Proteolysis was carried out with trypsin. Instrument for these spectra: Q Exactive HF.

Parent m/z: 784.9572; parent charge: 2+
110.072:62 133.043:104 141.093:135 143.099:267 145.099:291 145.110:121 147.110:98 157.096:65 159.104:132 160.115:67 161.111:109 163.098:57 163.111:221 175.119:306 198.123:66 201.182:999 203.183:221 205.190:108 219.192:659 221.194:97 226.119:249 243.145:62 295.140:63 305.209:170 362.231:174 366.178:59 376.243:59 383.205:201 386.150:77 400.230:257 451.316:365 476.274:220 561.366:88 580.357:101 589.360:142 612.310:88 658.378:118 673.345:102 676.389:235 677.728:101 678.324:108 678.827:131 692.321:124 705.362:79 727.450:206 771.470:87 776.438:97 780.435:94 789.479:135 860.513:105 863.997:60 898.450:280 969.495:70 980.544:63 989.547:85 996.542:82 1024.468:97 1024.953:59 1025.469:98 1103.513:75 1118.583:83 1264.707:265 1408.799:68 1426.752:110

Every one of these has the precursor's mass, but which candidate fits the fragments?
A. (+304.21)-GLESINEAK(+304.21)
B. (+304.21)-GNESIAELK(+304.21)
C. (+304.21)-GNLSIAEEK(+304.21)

Selected: C, (+304.21)-GNLSIAEEK(+304.21). Matched b and y ions per candidate: 3 for A, 4 for B and 12 for C.

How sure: very strong, 99%
Peaks accounted for:
305.209: intact tag
362.231: b1
451.316: y1
476.274: b2
561.366: a3
580.357: y2
589.360: b3
658.378: b4-H2O
676.389: b4
771.470: b5-H2O
776.438: precursor-NH3^2+
780.435: y4
789.479: b5
860.513: b6
980.544: y6
989.547: b7
1118.583: b8